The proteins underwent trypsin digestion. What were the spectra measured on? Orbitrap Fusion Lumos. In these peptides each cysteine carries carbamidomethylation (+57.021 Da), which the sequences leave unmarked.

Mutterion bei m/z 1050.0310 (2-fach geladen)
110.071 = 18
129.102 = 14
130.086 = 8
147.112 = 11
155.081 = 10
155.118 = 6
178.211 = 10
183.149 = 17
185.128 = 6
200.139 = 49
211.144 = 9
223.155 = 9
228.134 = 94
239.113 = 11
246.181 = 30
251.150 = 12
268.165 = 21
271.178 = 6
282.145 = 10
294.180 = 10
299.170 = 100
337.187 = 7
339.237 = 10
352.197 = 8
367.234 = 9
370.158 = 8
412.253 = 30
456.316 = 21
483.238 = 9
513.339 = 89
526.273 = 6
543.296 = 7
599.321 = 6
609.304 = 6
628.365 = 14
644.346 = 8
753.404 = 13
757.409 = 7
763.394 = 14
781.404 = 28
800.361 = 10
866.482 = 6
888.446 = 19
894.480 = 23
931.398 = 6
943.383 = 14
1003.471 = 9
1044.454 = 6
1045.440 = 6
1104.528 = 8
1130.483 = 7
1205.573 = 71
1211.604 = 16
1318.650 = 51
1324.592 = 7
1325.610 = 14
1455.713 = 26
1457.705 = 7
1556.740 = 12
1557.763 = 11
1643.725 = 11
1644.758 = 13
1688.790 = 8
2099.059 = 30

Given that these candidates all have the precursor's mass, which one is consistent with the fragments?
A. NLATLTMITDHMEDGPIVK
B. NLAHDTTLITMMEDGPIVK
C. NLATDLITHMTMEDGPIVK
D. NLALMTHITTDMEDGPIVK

D: NLALMTHITTDMEDGPIVK.

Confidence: almost certain, 99%
Peak annotations:
| m/z | ion |
|---|---|
| 110.071 | immonium H |
| 129.102 | y1-H2O |
| 130.086 | y1-NH3 |
| 147.112 | y1 |
| 155.081 | int(GP) |
| 183.149 | int(PI-CO) |
| 185.128 | int(LA) |
| 200.139 | a2 |
| 211.144 | int(PI) |
| 223.155 | int(HI-CO) |
| 228.134 | b2 |
| 239.113 | int(TH) |
| 246.181 | y2 |
| 251.150 | int(HI) |
| 268.165 | int(GPI) |
| 271.178 | a3 |
| 282.145 | b3-NH3 |
| 299.170 | b3 |
| 352.197 | int(THI) |
| 367.234 | int(GPIV) |
| 412.253 | b4 |
| 456.316 | y4 |
| 483.238 | int(LMTH) |
| 513.339 | y5 |
| 526.273 | b5-NH3 |
| 543.296 | b5 |
| 628.365 | y6 |
| 644.346 | b6 |
| 753.404 | a7 |
| 757.409 | y7 |
| 763.394 | b7-H2O |
| 781.404 | b7 |
| 888.446 | y8 |
| 894.480 | b8 |
| 1003.471 | y9 |
| 1104.528 | y10 |
| 1205.573 | y11 |
| 1211.604 | b11 |
| 1318.650 | y12 |
| 1325.610 | b12-NH3 |
| 1455.713 | y13 |
| 1556.740 | y14 |
| 1643.725 | b15 |
| 2099.059 | precursor |